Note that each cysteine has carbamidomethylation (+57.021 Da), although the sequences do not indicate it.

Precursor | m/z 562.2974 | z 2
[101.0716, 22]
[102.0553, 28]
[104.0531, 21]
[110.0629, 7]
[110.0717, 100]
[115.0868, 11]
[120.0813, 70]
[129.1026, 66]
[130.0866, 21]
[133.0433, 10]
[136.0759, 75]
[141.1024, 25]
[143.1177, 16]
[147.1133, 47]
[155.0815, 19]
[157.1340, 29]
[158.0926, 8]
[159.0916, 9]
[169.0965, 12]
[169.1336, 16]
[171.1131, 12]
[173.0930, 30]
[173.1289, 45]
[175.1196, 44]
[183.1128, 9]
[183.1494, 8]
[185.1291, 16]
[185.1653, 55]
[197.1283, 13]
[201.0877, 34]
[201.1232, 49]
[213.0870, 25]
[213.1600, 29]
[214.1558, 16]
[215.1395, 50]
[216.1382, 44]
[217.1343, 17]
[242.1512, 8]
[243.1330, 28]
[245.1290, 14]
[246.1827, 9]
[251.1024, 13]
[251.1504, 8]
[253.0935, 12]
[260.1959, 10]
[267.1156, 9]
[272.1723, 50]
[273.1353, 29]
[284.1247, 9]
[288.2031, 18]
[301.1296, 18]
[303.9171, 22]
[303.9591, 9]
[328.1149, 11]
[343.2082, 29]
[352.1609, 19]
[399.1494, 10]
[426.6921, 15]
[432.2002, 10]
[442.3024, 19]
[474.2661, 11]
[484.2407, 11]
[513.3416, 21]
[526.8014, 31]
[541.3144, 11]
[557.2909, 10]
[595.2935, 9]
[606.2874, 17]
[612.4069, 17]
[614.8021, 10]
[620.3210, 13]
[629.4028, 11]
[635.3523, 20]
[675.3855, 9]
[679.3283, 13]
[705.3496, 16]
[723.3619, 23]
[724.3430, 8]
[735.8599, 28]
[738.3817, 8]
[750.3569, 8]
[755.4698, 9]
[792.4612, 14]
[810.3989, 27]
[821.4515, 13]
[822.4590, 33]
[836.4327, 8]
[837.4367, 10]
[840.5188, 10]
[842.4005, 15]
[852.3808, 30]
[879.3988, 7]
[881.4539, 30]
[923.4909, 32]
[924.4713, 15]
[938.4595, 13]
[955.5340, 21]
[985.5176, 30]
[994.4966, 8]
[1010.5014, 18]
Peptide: AEMYLQGALK [very likely]
Calculated monoisotopic mass: 1122.5743 Da
Error: +5.3 ppm
Bonds covered: 5 of 9
Residues whose order the peaks leave open: A1-E2, L5-A8
Peak labels:
147.1133: y1
260.1959: y2
629.4028: y6
792.4612: y7
923.4909: y8
201.0877: b2
129.1026: y1-H2O
130.0866: y1-NH3
173.0930: a2
101.0716: immonium Q
102.0553: immonium E
104.0531: immonium M
136.0759: immonium Y

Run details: The origin of the sample is Mus musculus. The sample: genotype: wild type; health: healthy. Proteolysis: trypsin. Fragmentation was carried out by HCD, with Q Exactive HF-X as the instrument.